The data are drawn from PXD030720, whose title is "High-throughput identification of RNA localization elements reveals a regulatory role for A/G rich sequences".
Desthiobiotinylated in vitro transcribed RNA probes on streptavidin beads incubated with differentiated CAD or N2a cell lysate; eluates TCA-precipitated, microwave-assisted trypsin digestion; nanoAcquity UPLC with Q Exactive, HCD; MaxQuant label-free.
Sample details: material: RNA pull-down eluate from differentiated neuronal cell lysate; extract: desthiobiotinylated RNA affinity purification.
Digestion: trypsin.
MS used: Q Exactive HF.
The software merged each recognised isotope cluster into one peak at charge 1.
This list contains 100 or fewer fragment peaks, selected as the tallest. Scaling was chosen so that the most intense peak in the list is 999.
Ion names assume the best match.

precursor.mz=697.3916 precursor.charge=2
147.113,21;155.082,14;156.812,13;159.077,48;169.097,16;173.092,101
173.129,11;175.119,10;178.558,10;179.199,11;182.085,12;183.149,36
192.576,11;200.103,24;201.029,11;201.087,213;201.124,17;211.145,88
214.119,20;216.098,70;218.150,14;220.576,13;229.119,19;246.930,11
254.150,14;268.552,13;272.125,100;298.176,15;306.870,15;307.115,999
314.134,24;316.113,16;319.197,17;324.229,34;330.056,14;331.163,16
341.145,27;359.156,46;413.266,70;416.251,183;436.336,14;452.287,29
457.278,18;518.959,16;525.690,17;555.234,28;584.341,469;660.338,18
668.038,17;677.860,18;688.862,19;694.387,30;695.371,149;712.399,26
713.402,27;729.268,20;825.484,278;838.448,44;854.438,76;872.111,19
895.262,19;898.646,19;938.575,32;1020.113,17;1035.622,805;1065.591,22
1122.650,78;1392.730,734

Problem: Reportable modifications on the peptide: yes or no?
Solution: Modifications to report: none.

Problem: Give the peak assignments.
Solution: 147.113 y(1), 319.197 y(3), 416.251 y(4), 584.341 y(6), 712.399 y(7), 825.484 y(8), 938.575 y(9), 1035.622 y(10), 1122.650 y(11), 201.087 b(2), 272.125 b(3), 359.156 b(4), 694.387 y(7)-H2O, 695.371 y(7)-NH3, 341.145 b(4)-H2O, 173.092 a(2), 331.163 a(4), 159.077 internal AS, 169.097 internal PA, 183.149 internal PI-CO, 211.145 internal PI, 298.176 internal SPI, 324.229 internal PII, 452.287 internal PIIQ

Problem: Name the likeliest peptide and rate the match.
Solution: AEASPIIQPAPATK, probability 90%

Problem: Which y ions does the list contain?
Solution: y1, y3, y4, y6, y7, y8, y9, y10 and y11.

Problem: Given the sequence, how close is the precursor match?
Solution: Compared with the calculated m/z (697.3879), the error amounts to +5.3 ppm.